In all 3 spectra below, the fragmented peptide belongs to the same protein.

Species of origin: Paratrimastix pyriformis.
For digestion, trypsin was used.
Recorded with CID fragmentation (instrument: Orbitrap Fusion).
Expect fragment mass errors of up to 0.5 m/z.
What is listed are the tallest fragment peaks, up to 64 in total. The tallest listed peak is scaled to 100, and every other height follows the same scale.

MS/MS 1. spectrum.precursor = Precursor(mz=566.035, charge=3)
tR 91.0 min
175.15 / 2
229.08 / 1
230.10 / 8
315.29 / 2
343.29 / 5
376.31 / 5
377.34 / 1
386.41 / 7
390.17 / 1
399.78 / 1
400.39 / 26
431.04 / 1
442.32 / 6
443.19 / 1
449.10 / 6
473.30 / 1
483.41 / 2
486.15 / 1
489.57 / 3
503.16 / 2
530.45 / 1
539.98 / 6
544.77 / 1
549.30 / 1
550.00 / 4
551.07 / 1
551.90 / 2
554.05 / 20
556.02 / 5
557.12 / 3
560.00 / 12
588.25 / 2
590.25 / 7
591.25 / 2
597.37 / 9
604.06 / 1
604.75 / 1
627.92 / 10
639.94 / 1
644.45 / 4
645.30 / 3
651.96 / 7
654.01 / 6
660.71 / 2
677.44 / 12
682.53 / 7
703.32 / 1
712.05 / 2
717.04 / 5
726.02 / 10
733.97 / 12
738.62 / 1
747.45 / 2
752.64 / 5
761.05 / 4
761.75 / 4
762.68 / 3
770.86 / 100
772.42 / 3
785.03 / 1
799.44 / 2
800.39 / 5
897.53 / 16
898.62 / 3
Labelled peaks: [(175.15, "y1"), (590.25, "y6"), (800.39, "y8"), (897.53, "y9"), (627.92, "y10 2+"), (677.44, "y11 2+"), (343.29, "b1"), (442.32, "b2"), (799.44, "b3"), (400.39, "b3 2+"), (554.05, "b6 2+"), (597.37, "b7 2+"), (654.01, "b8 2+"), (682.53, "b9 2+"), (726.02, "b10 2+"), (315.29, "a1"), (560.00, "parent-H2O 3+"), (443.19, "b2 13C"), (591.25, "y6 13C"), (898.62, "y9 13C")]
Leading candidate: [TMT6plex]-LVK[TMT6plex]PPISLGSAR
Reliability: 99%

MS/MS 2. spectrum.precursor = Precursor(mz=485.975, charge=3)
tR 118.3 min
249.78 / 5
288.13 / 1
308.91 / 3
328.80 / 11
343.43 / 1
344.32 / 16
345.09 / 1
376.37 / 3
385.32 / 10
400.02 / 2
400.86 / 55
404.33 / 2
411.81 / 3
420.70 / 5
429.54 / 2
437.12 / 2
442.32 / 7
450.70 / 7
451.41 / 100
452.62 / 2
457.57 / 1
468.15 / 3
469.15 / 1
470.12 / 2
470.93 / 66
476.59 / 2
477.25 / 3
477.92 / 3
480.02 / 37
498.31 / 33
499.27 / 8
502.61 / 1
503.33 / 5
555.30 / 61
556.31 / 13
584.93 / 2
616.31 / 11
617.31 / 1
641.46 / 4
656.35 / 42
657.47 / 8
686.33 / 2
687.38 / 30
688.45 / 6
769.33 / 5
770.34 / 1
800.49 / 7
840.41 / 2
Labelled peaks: [(498.31, "y4"), (249.78, "y4 2+"), (555.30, "y5"), (656.35, "y6"), (328.80, "y6 2+"), (769.33, "y7"), (385.32, "y7 2+"), (840.41, "y8"), (420.70, "y8 2+"), (477.25, "y9 2+"), (503.33, "b3"), (616.31, "b4"), (687.38, "b5"), (344.32, "b5 2+"), (800.49, "b6"), (400.86, "b6 2+"), (451.41, "b7 2+"), (641.46, "b11 2+"), (411.81, "y8-H2O 2+"), (442.32, "b7-H2O 2+"), (470.93, "b8-H2O 2+"), (499.27, "y4 13C"), (556.31, "y5 13C"), (617.31, "b4 13C"), (657.47, "y6 13C"), (688.45, "b5 13C"), (770.34, "y7 13C")]
Leading candidate: [TMT6plex]-SSVLAITGPLIR
Reliability: 99%

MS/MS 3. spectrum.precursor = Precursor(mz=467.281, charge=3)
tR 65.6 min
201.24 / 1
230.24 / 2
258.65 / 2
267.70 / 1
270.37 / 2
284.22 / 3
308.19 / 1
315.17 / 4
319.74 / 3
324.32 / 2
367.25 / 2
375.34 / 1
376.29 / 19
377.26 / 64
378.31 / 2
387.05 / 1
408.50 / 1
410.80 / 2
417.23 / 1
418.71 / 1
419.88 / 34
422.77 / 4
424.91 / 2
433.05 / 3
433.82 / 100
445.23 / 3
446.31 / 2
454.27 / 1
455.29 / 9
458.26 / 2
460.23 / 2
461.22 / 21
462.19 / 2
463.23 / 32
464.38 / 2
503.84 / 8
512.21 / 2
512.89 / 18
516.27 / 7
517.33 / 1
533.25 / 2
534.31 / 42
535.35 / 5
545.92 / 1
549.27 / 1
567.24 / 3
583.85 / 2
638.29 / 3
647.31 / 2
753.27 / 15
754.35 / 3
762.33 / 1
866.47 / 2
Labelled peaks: [(376.29, "y1"), (463.23, "y2"), (534.31, "y3"), (647.31, "y4"), (567.24, "b3"), (284.22, "b3 2+"), (638.29, "b4"), (319.74, "b4 2+"), (753.27, "b5"), (377.26, "b5 2+"), (433.82, "b6 2+"), (512.89, "b8 2+"), (445.23, "y2-H2O"), (516.27, "y3-H2O"), (315.17, "y4-H2O 2+"), (503.84, "b8-H2O 2+"), (461.22, "parent-H2O 3+"), (464.38, "y2 13C"), (517.33, "y3-H2O 13C"), (535.35, "y3 13C"), (754.35, "b5 13C")]
Leading candidate: [TMT6plex]-HSLADIASK[TMT6plex]
Reliability: 99%

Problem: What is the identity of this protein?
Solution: Stalled ribosome sensor GCN1-like HEAT repeats region domain-containing protein (PAPYR_2126, A0ABQ8UUW6).

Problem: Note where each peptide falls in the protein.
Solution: HSLADIASK (254-262), LVKPPISLGSAR (389-400), SSVLAITGPLIR (614-625).

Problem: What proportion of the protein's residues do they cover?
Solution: They cover 3% of the protein, 33 of its 1049 residues.